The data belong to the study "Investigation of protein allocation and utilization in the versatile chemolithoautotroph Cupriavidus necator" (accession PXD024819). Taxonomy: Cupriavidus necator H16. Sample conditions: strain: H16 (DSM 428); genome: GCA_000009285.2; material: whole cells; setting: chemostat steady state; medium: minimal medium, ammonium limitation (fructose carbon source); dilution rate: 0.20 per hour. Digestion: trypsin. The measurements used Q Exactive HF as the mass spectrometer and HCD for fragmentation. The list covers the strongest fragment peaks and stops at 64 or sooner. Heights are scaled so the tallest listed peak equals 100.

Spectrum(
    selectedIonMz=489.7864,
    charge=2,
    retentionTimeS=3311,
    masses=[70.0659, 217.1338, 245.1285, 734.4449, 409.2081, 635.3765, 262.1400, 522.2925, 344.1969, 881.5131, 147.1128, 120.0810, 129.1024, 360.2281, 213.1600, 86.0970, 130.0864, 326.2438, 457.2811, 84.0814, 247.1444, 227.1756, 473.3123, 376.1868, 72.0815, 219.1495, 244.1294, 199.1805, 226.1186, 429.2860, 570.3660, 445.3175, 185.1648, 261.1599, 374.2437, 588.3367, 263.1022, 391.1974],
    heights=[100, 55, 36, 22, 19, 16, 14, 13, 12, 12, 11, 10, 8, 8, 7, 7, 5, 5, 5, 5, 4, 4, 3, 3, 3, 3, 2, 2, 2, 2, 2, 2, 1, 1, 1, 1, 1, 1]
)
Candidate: LVPFFLDK
Confidence in the match: likely
Other contenders: LVPFLFDK, unlikely
These differ by one swap of neighbours.
Precursor neutral mass: 977.558 Da
Peak labels, assuming the first:
  70.07 imm(P)
  217.13 PF-CO internal
  245.13 PF internal
  262.14 y2
  522.29 y4
  344.20 VPF internal
  147.11 y1
  120.08 imm(F)
  129.10 y1-H2O
  213.16 b2
  86.10 imm(L/I)
  130.09 y1-NH3
  457.28 b4
  84.08 imm(K-NH3)
  376.19 FLD internal
  72.08 imm(V)
  244.13 y2-H2O
  429.29 a4
  185.16 a2
  261.16 FL internal